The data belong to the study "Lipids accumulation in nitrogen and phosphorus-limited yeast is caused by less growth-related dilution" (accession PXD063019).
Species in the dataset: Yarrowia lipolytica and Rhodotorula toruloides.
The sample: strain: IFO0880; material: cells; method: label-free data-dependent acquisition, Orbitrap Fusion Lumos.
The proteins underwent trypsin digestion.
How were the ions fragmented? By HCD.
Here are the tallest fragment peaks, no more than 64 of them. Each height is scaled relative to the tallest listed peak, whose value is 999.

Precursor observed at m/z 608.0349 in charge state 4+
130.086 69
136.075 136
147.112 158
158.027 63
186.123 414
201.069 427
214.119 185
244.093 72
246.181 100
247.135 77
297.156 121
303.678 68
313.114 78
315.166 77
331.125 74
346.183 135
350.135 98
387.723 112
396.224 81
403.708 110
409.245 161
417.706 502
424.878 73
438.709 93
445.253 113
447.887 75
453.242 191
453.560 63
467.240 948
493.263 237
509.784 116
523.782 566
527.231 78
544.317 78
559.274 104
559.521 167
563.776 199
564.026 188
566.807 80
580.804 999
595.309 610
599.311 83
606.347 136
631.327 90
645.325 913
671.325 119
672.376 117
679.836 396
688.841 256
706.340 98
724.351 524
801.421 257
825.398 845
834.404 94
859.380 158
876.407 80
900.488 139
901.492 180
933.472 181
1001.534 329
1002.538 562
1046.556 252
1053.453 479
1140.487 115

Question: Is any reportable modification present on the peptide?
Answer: Yes, it bears N-ethylmaleimide on C6 and N-ethylmaleimide on C12.

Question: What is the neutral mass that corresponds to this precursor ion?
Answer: Computed: 2428.110 Da. Method: (m/z − 1.00728) × 4.

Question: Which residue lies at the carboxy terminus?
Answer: Lysine, i.e. K.

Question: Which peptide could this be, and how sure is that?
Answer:
* RQAHLC[Nethylmaleimide]VLNESC[Nethylmaleimide]TEGEYVK (near certain, 99%)

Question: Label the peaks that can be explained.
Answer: y1+ 147.112 | y2+ 246.181 | y3+ 409.245 | y5+ 595.309 | y6+ 724.351 | y7+ 825.398 | y8+ 1053.453 | y8++ 527.231 | y9+ 1140.487 | b4+ 493.263 | b4++ 247.135 | b5+ 606.347 | b5++ 303.678 | b6+ 834.404 | b6++ 417.706 | b7+ 933.472 | b7++ 467.240 | b8+ 1046.556 | b8++ 523.782 | b9++ 580.804 | b10++ 645.325 | b11++ 688.841 | y1-NH3+ 130.086 | y6-H2O+ 706.340 | b11-H2O++ 679.836 | internal NE 244.093 | internal NES-H2O 313.114 | internal NES 331.125 | internal GEY 350.135 | imm(Y) 136.075

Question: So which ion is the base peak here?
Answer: m/z 580.804 corresponds to b9++, i.e. the first 9 residues (RQAHLCVLN), charge 2+.

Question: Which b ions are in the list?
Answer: b4, b5, b6, b7, b8, b9, b10 and b11.

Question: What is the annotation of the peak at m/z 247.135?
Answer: m/z 247.135 is assigned as b4++, that is, the first 4 residues (RQAH), charge 2+.